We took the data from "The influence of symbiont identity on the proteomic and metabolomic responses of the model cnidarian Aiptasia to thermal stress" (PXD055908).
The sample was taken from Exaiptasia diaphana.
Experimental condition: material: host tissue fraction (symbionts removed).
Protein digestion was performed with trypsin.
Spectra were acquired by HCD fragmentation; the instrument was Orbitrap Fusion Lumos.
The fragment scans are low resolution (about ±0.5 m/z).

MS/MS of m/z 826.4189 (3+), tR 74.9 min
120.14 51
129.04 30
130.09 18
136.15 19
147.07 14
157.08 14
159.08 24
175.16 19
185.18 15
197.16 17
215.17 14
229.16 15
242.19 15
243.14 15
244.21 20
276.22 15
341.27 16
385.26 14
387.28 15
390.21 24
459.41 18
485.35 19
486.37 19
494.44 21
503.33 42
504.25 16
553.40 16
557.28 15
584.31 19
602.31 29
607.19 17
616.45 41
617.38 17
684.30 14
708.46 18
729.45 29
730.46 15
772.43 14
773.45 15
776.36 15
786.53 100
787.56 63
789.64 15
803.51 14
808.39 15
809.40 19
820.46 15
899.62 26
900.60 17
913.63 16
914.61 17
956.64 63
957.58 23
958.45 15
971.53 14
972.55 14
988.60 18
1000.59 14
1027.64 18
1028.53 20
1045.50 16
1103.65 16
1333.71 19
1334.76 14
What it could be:
1. QLTC[Carbamidomethyl]VSNNAGVDDFGLGLLLNTR	99%
PTMs: carbamidomethylation on C4
Molecular formula: C105H173N31O36S
Precursor mass error: -1.3 ppm
Intensity explained: 55%
Cleavages seen: 15 of 22
Protein match: Succinyl-CoA:3-ketoacid-coenzyme A transferase (A0A913YI69)
Measured neutral mass: 2476.235 Da
Matched peaks: y1 175.16, y2 276.22, y3 390.21, y4 503.33, y5 616.45, y6 729.45, y7 786.53, y8 899.62, y9 956.64, y10 1103.65, y12 1333.71, b2 242.19, b5 602.31, b7 803.51, b10 1045.50, b5-H2O 584.31, b10-NH3 1028.53, y4-H2O or b4-H2O 485.35, parent-H2O³⁺ 820.46, immonium F 120.14, y4 iso1 504.25, y5 iso1 617.38, y6 iso1 730.46, y7 iso1 787.56, y8 iso1 900.60, y9 iso1 957.58, y12 iso1 1334.76